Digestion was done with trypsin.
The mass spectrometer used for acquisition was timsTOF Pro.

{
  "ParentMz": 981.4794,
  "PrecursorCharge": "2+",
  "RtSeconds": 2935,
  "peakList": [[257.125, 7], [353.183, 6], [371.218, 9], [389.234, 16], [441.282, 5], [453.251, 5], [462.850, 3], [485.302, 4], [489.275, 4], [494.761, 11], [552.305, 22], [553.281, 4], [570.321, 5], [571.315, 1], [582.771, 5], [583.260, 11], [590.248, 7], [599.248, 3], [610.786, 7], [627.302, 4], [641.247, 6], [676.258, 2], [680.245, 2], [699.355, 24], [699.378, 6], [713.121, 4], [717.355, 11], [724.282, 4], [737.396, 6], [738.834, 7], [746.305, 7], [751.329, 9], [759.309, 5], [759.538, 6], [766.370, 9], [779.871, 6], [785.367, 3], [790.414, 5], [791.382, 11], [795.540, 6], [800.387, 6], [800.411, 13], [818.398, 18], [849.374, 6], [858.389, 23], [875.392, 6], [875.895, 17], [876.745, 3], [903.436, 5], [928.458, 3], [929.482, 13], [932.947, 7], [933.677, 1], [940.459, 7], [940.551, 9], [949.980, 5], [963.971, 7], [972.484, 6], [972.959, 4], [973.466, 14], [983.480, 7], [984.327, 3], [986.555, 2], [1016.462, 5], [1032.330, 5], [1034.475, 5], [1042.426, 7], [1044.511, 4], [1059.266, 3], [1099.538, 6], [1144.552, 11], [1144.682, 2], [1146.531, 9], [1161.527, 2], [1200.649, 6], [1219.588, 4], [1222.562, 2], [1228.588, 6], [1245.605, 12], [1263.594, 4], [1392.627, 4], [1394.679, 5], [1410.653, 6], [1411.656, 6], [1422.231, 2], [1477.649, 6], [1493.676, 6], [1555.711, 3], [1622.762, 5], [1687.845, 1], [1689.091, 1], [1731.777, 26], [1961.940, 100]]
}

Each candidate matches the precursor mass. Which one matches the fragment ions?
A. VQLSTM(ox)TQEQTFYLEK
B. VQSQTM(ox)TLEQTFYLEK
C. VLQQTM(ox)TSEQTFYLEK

Candidate C, VLQQTM(ox)TSEQTFYLEK. Matched ions (b and y): 7 for A, 7 for B and 15 for C.

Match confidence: 99%
Ion assignments: 389.234 (y3), 552.305 (y4), 570.321 (b5), 699.355 (b6-H2O), 699.378 (y5), 717.355 (b6), 738.834 (y12-NH3++), 800.387 (b7-H2O), 800.411 (y6), 818.398 (b7), 875.392 (y14++), 928.458 (y7), 972.484 (parent-H2O++), 972.959 (parent-NH3++), 1016.462 (b9-H2O), 1034.475 (b9), 1144.552 (y9), 1228.588 (y10-NH3), 1245.605 (y10), 1263.594 (b11), 1392.627 (y11), 1410.653 (b12), 1411.656 (b12 13C), 1493.676 (y12), 1555.711 (b13-H2O), 1731.777 (y14-H2O), 1961.940 (parent)